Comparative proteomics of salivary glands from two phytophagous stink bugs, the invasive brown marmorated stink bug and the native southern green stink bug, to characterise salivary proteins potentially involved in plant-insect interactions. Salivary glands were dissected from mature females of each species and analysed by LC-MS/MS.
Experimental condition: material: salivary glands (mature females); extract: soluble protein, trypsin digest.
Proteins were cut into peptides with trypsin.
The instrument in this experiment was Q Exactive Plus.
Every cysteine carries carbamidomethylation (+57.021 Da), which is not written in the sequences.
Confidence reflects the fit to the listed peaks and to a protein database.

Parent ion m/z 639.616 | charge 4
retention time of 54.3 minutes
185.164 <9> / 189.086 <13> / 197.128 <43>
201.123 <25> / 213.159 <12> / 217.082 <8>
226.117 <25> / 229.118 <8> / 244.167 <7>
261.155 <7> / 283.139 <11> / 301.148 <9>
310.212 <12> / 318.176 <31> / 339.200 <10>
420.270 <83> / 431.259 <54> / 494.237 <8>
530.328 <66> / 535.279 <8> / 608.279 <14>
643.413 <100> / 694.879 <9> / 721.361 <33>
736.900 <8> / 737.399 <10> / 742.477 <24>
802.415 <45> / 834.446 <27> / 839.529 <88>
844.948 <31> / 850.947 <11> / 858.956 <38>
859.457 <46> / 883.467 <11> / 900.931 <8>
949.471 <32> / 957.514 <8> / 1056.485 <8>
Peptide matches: {"NELHNLLDKPQLMGIPVLVLGNK": "99%"}
Modifications: none
Monoisotopic mass: 2554.4305 Da
Explained intensity: 86%
Backbone bonds with an ion: 13 of 22
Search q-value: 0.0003
Neutral mass: 2554.435 Da
Order taken from the database: N1-H4, K9-G14, N22-K23
Peak identities:
185.164 <9> int. VL-28 / 189.086 <13> ? / 197.128 <43> int. PV
201.123 <25> int. LD-28 / 213.159 <12> int. VL / 217.082 <8> ?
226.117 <25> int. PQ / 229.118 <8> int. LD / 244.167 <7> ?
261.155 <7> y2 / 283.139 <11> ? / 301.148 <9> y3-17
310.212 <12> int. IPV / 318.176 <31> y3 / 339.200 <10> int. PQL
420.270 <83> y8^2 / 431.259 <54> y4 / 494.237 <8> b4
530.328 <66> y5 / 535.279 <8> b14^3 / 608.279 <14> b5
643.413 <100> y6 / 694.879 <9> ? / 721.361 <33> b6
736.900 <8> ? / 737.399 <10> ? / 742.477 <24> y7
802.415 <45> b14^2 / 834.446 <27> b7 / 839.529 <88> y8
844.948 <31> ? / 850.947 <11> ? / 858.956 <38> b15^2
859.457 <46> b15^2 13C / 883.467 <11> ? / 900.931 <8> ?
949.471 <32> b8 / 957.514 <8> ? / 1056.485 <8> ?